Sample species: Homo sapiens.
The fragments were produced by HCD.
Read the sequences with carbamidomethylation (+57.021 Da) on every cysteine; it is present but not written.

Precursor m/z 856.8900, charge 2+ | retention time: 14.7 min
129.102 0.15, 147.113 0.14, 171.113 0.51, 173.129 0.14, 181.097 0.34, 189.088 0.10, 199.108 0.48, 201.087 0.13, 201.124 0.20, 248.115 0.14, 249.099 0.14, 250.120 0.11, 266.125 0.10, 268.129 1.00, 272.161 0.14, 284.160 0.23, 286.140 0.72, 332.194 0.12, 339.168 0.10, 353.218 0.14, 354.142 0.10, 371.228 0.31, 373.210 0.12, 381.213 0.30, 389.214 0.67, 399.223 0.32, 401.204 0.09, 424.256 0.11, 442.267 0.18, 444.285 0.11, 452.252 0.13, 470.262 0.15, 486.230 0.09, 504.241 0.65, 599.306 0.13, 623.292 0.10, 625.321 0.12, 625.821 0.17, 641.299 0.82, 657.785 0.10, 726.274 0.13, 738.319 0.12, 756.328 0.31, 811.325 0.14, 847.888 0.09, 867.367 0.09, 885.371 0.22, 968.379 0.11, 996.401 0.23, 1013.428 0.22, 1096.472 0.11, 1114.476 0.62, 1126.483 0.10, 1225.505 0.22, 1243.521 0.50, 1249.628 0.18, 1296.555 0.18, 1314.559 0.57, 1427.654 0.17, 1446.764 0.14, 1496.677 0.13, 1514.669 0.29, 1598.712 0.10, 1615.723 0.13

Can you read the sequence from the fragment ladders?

The neutral mass calculated from the precursor m/z 856.8900 and charge 2+ is 1711.765 Da.

In the y series, reading runs from the C-terminus and begins at water plus a proton (19.018):
y1 147.113: +128.095 = K
y3 332.194: +185.081 = a gap (could be A + N, or G + Q, in either order)
y4 389.214: +57.020 = G
y5 504.241: +115.027 = possibly D
y6 641.299: +137.058 = H
y7 756.328: +115.029 = D
y8 885.371: +129.043 = E
y9 1013.428: +128.057 = Q
y10 1114.476: +101.048 = T
y11 1243.521: +129.045 = E
y12 1314.559: +71.038 = A
y13 1427.654: +113.095 = L/I
y14 1514.669: +87.015 = S
y15 1615.723: +101.054 = T
MH+ exceeds the last y ion by 97.05, corresponding to P

b-ion ladder, read starting at the N-terminus, from a single proton (1.007):
b2 199.108: +198.101 = a gap (could be P + T, in either order)
b3 286.140: +87.032 = S
b4 399.223: +113.083 = L/I
b5 470.262: +71.039 = A
b6 599.306: +129.044 = E

Together the steps give PTSLAETQEDH[gap 115.027]G[gap 185.081]K, with each open stretch written as its mass. Mass does not tell L from I, so L stands for either.

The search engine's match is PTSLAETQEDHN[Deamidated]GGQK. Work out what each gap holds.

115.027 = N[Deamidated] (calculated 115.027)
185.081 = GQ (calculated 185.080)
Whole peptide: calculated 1711.765 Da, measured 1711.765.

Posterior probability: 0.99
Ions assigned: {"y1-H2O": 129.10, "y1": 147.11, "a2": 171.11, "SL-CO internal": 173.13, "b2-H2O": 181.10, "TS internal": 189.09, "b2": 199.11, "AE internal": 201.09, "SL internal": 201.12, "b3-H2O": 268.13, "SLA internal": 272.16, "b3": 286.14, "y3": 332.19, "a4": 371.23, "TSLA internal": 373.21, "b4-H2O": 381.21, "y4": 389.21, "b4": 399.22, "SLAE internal": 401.20, "a5": 442.27, "b5-H2O": 452.25, "b5": 470.26, "y5": 504.24, "b6": 599.31, "y6": 641.30, "y12++": 657.79, "y7-H2O": 738.32, "y7": 756.33, "parent-H2O++": 847.89, "y8-H2O": 867.37, "y8": 885.37, "y9-NH3": 996.40, "y9": 1013.43, "y10-H2O": 1096.47, "y10": 1114.48, "y11-H2O": 1225.51, "y11": 1243.52, "y12-H2O": 1296.56, "y12": 1314.56, "y13": 1427.65, "y14-H2O": 1496.68, "y14": 1514.67, "y15": 1615.72}